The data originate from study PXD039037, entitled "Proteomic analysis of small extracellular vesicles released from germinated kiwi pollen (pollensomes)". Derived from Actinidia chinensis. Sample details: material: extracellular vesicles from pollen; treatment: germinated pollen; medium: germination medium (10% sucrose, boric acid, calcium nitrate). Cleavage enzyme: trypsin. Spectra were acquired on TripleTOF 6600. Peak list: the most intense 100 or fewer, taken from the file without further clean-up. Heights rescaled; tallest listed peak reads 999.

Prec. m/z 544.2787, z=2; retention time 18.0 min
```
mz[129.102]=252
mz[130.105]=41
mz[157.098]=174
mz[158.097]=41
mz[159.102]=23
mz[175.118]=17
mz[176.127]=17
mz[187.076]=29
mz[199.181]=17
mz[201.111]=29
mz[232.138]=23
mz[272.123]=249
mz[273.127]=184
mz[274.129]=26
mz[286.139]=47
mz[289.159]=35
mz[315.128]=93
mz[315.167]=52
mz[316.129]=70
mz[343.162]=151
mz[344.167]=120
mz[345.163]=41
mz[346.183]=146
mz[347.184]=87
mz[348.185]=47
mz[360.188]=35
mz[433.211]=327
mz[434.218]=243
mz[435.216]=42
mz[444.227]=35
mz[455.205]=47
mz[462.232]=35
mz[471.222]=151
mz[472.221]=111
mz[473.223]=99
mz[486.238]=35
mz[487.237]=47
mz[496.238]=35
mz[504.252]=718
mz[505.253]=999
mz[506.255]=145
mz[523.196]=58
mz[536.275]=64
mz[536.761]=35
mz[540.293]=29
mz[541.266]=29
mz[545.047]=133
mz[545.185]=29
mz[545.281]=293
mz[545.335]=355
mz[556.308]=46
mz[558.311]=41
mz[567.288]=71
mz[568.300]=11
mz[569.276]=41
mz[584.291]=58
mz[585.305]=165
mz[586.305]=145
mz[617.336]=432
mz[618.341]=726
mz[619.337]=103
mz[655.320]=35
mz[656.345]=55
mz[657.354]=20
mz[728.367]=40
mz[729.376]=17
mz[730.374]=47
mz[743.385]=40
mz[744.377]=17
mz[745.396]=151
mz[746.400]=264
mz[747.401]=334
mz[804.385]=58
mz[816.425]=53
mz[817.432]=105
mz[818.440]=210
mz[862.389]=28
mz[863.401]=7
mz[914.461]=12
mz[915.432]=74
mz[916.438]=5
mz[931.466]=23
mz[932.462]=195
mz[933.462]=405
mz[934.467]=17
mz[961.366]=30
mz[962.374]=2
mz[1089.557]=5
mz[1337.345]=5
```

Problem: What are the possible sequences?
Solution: GVDAQIASGGGR (very strong, 99%)

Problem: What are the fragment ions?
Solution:
- y6, 504.252
- y7, 617.336
- y5, 433.211
- a2, 129.102
- b3, 272.123
- b2, 157.098
- y8, 745.396
- b4, 343.162
- b5, 471.222
- y4, 346.183
- int(DAQ), 315.128
- b6-NH3, 567.288
- y9, 816.425
- a4, 315.167
- int(VDA), 286.139
- a2 isotope, 130.105
- y8-NH3, 728.367
- y6-H2O, 486.238
- y3, 289.159
- y2, 232.138
- y10, 931.466
- y1, 175.118
- y8-NH3 isotope, 729.376